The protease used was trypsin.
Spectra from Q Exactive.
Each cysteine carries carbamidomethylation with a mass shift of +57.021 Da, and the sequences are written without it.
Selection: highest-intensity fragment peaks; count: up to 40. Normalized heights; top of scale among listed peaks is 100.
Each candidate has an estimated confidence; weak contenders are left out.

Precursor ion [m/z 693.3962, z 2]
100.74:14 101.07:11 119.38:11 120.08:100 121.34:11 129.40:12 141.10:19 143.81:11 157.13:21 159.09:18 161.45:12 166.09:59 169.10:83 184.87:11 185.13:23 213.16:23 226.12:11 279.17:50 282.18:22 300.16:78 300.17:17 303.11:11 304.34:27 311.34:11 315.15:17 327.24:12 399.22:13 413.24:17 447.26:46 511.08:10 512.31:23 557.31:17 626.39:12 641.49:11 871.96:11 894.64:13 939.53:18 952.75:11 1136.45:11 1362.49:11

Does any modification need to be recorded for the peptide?
None to report.

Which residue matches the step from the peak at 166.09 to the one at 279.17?
The observed gap, 113.08, agrees with the residue mass of leucine or isoleucine (L/I), 113.08.

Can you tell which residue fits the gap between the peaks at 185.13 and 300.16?
A residue mass of 115.03, that of aspartate (D), matches the observed gap of 115.03.

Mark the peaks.
166.09	y1 +F
279.17	y2 +L
447.26	y4 +PA
185.13	b2 +LA
300.16	b3 +D
413.24	b4 +L
512.31	b5 +V
939.53	b8 +LWQ
157.13	a2
141.10	internal-PA-CO
169.10	internal-PA
213.16	internal-LV
226.12	internal-QP
282.18	internal-PAL
300.17	internal-LW
315.15	internal-WQ
399.22	internal-ADLV
101.07	immonium Q
120.08	immonium F
159.09	immonium W

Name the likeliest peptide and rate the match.
LADLVLWQPALF (confident, 99%)

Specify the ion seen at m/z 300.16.
The identity of the m/z 300.16 peak is b3: the first 3 residues (LAD), charge 1+.

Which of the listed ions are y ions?
y1, y2 and y4.